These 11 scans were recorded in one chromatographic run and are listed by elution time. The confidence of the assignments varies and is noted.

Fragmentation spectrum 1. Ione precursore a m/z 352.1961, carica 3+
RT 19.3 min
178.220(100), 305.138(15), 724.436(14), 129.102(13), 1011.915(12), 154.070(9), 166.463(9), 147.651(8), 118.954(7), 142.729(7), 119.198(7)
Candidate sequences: unknown

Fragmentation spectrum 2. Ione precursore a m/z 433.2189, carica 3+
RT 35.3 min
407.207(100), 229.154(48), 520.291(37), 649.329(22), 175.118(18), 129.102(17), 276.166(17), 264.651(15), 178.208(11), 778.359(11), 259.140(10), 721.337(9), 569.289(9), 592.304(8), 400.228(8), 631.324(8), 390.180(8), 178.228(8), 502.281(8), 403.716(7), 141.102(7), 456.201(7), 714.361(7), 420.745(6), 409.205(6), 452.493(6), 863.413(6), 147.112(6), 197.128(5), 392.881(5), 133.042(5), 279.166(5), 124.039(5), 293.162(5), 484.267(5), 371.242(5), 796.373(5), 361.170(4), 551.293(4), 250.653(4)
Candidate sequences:
#1 KK[GG]MM[Oxidation]EIMTR [85%]
#2 K[GG]KMM[Oxidation]EIMTR [10%]
Localization is not certain.
Protein match: Small ribosomal subunit protein eS1 (RPS3A, P61247)
Assignments (first sequence): 175.12 [y1], 276.17 [y2], 407.21 [y3], 520.29 [y4], 796.37 [y6], 371.24 [b2], 502.28 [b3], 649.33 [b4], 778.36 [b5], 259.14 [y2-NH3], 390.18 [y3-NH3], 631.32 [y5-H2O], 863.41 [y7-CH4SO], 484.27 [b3-H2O], 714.36 [b5-CH4SO]

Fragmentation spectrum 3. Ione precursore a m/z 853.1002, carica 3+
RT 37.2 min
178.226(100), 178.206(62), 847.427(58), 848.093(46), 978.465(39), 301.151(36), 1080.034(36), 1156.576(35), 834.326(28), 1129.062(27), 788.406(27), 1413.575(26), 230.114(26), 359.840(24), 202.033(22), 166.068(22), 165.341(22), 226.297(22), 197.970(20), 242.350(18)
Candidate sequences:
#1 SAAAVKNEKEQK[GG]NQEADVQEVK [25%]
#2 SAAAVK[GG]NEKEQKNQEADVQEVK [20%]
#3 SAAAVKNEK[GG]EQKNQEADVQEVK [15%]
Localization is not certain.
Assignments (first sequence): 788.41 [y7], 1129.06 [y18++], 230.11 [b3], 301.15 [b4], 1156.58 [b11], 978.47 [b17++], 847.43 [p-NH3+++]

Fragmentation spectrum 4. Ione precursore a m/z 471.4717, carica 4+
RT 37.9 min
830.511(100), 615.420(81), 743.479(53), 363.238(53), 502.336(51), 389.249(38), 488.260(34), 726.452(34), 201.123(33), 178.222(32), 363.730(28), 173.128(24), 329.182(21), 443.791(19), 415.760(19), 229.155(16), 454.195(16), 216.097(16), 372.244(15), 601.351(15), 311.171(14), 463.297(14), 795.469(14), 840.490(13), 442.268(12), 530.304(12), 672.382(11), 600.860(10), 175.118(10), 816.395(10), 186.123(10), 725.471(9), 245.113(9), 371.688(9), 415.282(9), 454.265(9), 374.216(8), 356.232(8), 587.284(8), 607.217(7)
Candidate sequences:
#1 QHGDDASEEK[GG]AANQIR [90%]
Protein match: Inositol hexakisphosphate kinase 2 (IP6K2, Q9UHH9)
Assignments: 175.12 [y1], 530.30 [y4], 601.35 [y5], 672.38 [y6], 607.22 [b6-NH3]

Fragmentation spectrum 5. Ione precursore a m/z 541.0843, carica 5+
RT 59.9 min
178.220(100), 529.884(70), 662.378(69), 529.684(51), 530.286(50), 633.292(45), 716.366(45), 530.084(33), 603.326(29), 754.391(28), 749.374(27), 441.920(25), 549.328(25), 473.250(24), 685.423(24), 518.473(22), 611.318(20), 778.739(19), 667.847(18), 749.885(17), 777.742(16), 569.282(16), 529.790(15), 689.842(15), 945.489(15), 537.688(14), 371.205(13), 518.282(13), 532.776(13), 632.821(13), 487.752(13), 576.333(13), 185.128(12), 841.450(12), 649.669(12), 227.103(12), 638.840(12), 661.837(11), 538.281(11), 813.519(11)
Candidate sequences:
#1 K[GG]QALAEHEDELPEHFKPSQLIK [90%]
Protein match: Lysine-specific demethylase PHF2 (PHF2, O75151)
Assignments: 685.42 [y6], 813.52 [y7], 549.33 [y9++], 662.38 [y11++], 441.92 [y11+++], 649.67 [y16+++], 716.37 [y18+++], 777.74 [y20+++], 371.21 [b2], 633.29 [b10++], 689.84 [b11++], 537.69 [p-NH3^5]

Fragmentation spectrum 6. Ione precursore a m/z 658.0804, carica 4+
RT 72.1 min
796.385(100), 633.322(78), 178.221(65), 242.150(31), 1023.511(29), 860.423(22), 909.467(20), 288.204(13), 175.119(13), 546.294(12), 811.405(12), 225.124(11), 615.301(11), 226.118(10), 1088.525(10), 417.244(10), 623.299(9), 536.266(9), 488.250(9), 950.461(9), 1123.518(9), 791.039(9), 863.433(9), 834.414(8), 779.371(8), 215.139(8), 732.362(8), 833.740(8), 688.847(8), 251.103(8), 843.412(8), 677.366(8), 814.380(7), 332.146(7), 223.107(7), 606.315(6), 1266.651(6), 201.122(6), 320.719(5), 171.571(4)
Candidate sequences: no confident match

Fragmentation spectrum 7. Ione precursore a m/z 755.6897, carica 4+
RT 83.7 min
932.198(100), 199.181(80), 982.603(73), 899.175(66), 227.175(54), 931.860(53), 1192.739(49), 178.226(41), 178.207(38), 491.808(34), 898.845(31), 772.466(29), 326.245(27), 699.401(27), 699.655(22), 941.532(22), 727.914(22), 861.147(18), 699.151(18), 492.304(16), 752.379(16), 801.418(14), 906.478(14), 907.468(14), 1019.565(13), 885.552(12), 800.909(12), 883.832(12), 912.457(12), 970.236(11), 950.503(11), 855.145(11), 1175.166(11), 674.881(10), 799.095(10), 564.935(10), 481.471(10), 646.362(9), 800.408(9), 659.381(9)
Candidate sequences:
#1 LIVIEEKDVVYK[GG]HFPIPLINRLEK [80%]
#2 LIVIEEK[GG]DVVYKHFPIPLINRLEK [5%]
Localization is not certain.
Protein match: E3 ubiquitin-protein ligase RNF213 (RNF213, Q63HN8)
Assignments (first sequence): 659.38 [y5], 772.47 [y6], 885.55 [y7], 982.60 [y8], 491.81 [y8++], 1192.74 [y10], 941.53 [y14++], 861.15 [y20+++], 898.85 [y21+++], 931.86 [y22+++], 699.15 [y22++++], 227.18 [b2], 326.25 [b3], 1019.57 [b16++], 199.18 [a2], 699.40 [y22++++ isotope], 699.66 [y22++++ 2nd isotope], 899.18 [y21+++ isotope], 932.20 [y22+++ isotope]

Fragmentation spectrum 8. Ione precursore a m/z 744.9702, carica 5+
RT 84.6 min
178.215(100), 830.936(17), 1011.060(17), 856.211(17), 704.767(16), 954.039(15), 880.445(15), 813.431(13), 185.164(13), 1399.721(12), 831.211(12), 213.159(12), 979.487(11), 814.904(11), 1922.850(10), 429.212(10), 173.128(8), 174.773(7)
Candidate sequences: none found

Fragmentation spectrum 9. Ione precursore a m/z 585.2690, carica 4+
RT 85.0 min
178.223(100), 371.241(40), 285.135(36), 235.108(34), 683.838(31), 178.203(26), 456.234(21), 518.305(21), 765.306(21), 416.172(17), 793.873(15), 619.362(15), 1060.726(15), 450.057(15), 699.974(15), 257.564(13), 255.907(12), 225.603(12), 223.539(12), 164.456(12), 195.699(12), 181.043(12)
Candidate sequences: unassigned

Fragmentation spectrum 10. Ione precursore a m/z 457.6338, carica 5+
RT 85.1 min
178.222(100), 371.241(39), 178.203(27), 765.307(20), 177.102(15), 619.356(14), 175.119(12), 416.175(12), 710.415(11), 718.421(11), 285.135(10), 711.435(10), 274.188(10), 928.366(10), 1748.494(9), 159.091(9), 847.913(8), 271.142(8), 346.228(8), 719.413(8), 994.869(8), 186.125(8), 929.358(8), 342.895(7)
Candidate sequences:
#1 FHMYEGYPLWK[GG]VTFPVR [99%]
Protein match: Purine nucleoside phosphorylase (PNP, P00491)
Assignments: 175.12 [y1], 274.19 [y2], 371.24 [y3], 186.13 [y3++], 619.36 [y5], 718.42 [y6], 285.14 [b2], 416.18 [b3], 765.31 [b6], 928.37 [b7], 159.09 [imm(W)]

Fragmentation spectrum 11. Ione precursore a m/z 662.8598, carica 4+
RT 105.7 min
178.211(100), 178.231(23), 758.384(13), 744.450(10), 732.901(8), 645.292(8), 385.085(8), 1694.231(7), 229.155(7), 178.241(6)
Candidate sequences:
#1 RVMEELPLM[Oxidation]LLSEFSLVDK[GG]LR [60%]
Assignments: 744.45 [y5], 645.29 [b5], 758.38 [b6]

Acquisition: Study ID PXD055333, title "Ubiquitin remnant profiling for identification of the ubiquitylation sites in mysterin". Taxon: Homo sapiens. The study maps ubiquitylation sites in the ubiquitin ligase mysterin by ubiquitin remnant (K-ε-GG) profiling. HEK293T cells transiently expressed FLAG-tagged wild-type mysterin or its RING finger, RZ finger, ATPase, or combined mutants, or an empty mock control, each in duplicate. Sample conditions: strain: HEK293T; material: cells; genotype: mysterin wild type overexpression; extract: K-ε-GG ubiquitin remnant peptide enrichment. Protein cleavage by trypsin. Instrument = Orbitrap Fusion Lumos; fragmentation = HCD.